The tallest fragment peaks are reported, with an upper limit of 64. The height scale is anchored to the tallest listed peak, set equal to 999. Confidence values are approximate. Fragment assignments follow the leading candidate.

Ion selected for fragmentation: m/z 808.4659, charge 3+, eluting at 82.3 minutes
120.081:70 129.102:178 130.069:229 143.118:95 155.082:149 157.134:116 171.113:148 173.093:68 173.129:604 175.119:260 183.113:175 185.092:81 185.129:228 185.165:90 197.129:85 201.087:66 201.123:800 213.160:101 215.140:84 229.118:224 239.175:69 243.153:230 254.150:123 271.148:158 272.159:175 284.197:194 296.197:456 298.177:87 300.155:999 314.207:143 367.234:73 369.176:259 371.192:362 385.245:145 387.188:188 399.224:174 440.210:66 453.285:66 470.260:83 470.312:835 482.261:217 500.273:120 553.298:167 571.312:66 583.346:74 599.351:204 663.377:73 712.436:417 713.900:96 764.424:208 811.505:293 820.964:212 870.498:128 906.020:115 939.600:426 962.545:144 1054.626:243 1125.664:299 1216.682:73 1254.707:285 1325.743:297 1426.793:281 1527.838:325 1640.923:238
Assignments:
143.12 int. AV-28
155.08 int. TA-18
157.13 int. IA-28
171.11 int. AV
173.09 int. TA
173.13 a2
175.12 y1
183.11 b2-18
185.13 int. IA
185.17 int. VL-28
197.13 int. PV
201.09 int. AE
201.12 b2
213.16 int. VL
215.14 int. LT
229.12 int. DL
254.15 int. SIA-18
272.16 int. SIA
284.20 int. LAV
296.20 b3-18
300.16 int. IAD
314.21 b3
367.23 b4-18
371.19 int. ADLA
385.25 b4
387.19 int. SIAD
399.22 int. DLAV
453.29 y4-17
470.31 y4
482.26 b5-18
500.27 b5
599.35 y5
663.38 y12(2+)
712.44 y6
713.90 y13(2+)
764.42 y14(2+)
811.51 y7
820.96 y15(2+)
870.50 y16(2+)
906.02 y17(2+)
939.60 y8
1054.63 y9
1125.66 y10
1254.71 y11
1325.74 y12
1426.79 y13
1527.84 y14
1640.92 y15
Sequence: ISIADLAVLTTAEADKVLEPVVR
ID confidence: very high, 99%
Calculated monoisotopic mass: 2422.3683 Da
Precursor mass error: +3.1 ppm
Intensity explained: 85%
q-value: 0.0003
Protein: Adenylate cyclase, putative (TDE_1986, Q73L79)
Location: 270-292
Order not fixed by the main ion series: I1-S2, P20-V22

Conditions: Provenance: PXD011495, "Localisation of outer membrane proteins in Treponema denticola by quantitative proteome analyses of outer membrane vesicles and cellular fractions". This sample is of Treponema denticola ATCC 35405 origin. Sample details: strain: ATCC 35405. Enzyme: trypsin. The instrument was Q Exactive, and the fragmentation method was HCD.